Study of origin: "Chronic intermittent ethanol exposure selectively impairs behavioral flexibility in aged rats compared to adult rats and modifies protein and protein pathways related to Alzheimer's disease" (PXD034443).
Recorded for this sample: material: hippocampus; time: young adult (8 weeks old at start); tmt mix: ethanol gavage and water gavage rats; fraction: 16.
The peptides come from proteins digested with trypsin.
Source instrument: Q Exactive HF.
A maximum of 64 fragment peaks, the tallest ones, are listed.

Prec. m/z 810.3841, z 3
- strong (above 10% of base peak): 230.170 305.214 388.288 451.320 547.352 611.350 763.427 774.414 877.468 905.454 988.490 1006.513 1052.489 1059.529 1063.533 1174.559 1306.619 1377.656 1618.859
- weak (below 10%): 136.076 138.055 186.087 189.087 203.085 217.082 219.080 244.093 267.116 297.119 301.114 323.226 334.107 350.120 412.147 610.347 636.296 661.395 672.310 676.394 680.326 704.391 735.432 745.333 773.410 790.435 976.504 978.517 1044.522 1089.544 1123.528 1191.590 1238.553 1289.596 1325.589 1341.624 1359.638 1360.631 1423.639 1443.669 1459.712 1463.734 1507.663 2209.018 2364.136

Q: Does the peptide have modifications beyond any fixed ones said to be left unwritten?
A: Yes (a TMTpro tag on K4, oxidation on M11, carbamidomethylation on C14 and a TMTpro tag on K15).

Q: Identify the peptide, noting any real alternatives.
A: SENK(tmtpro)NEGQDAM(ox)MYC(cam)K(tmtpro), 95%

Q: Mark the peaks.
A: Imm-Y 136.076; int(GQ) 186.087; a2+ 189.087; b2+ 217.082; int(AM(ox)) 219.080; int(EN) 244.093; int(NEG) 301.114; intact tag 305.214; int(DAM(ox)) 334.107; int(AM(ox)M) 350.120; y1+ 451.320; int(NK(tmtpro)) 547.352; y2+ 611.350; int(NK(tmtpro)N) 661.395; int(ENK(tmtpro)) 676.394; b10-H2O++ 680.326; a4+ 735.432; b4+ 763.427; y3+ 774.414; int(ENK(tmtpro)N) 790.435; b5+ 877.468; y4+ 905.454; a6+ 978.517; y5-CH4SO+ 988.490; b6+ 1006.513; y5+ 1052.489; y6-CH4SO+ 1059.529; b7+ 1063.533; y6+ 1123.528; b8-NH3+ 1174.559; b8+ 1191.590; y7+ 1238.553; b9-NH3+ 1289.596; b9+ 1306.619; b10-H2O+ 1359.638; b10-NH3+ 1360.631; b10+ 1377.656; y9+ 1423.639; b11-NH3+ 1507.663

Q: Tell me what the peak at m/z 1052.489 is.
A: At m/z 1052.489 the ion is y5+, which denotes the last 5 residues (MMYCK), charge 1+.

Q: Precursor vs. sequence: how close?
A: Expected m/z 810.3845; deviation -0.6 ppm.